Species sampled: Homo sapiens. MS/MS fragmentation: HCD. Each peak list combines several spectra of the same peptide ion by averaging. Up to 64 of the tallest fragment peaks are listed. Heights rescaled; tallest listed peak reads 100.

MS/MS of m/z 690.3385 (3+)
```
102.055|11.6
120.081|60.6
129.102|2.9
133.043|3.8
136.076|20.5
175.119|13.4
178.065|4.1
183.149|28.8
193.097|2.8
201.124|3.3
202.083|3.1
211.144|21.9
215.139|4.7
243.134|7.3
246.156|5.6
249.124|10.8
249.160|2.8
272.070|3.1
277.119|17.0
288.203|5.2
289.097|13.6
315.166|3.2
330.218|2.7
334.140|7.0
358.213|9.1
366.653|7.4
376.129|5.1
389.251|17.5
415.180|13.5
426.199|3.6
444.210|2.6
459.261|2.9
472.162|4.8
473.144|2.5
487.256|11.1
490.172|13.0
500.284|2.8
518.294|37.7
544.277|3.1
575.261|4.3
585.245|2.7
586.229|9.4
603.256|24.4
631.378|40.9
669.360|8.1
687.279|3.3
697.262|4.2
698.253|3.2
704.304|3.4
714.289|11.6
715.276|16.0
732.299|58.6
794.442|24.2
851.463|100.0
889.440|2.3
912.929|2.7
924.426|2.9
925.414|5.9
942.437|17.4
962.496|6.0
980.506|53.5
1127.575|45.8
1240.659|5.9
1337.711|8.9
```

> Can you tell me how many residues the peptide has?
17 residues in total.

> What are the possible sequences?
C(cam)QSNLEPLFEGYIETLR
Match confidence: near certain, 99%

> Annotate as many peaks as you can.
102.06 is imm(E) | 120.08 is imm(F) | 133.04 is a1 | 136.08 is imm(Y) | 175.12 is y1 | 183.15 is int. PL-CO | 202.08 is int. SN | 211.14 is int. PL | 215.14 is int. TL | 243.13 is int. LE | 249.12 is int. FE-CO | 272.07 is b2-NH3 | 277.12 is int. FE | 288.20 is y2 | 289.10 is b2 | 315.17 is int. SNL | 334.14 is int. FEG | 358.21 is int. PLF | 376.13 is b3 | 389.25 is y3 | 444.21 is int. SNLE | 472.16 is b4-H2O | 473.14 is b4-NH3 | 487.26 is int. EPLF | 490.17 is b4 | 500.28 is y4-H2O | 518.29 is y4 | 544.28 is int. PLFEG | 575.26 is a5 | 585.25 is b5-H2O | 586.23 is b5-NH3 | 603.26 is b5 | 631.38 is y5 | 669.36 is y11++ | 704.30 is a6 | 714.29 is b6-H2O | 715.28 is b6-NH3 | 732.30 is b6 | 794.44 is y6 | 851.46 is y7 | 924.43 is b8-H2O | 925.41 is b8-NH3 | 942.44 is b8 | 962.50 is y8-H2O | 980.51 is y8 | 1127.58 is y9 | 1240.66 is y10 | 1337.71 is y11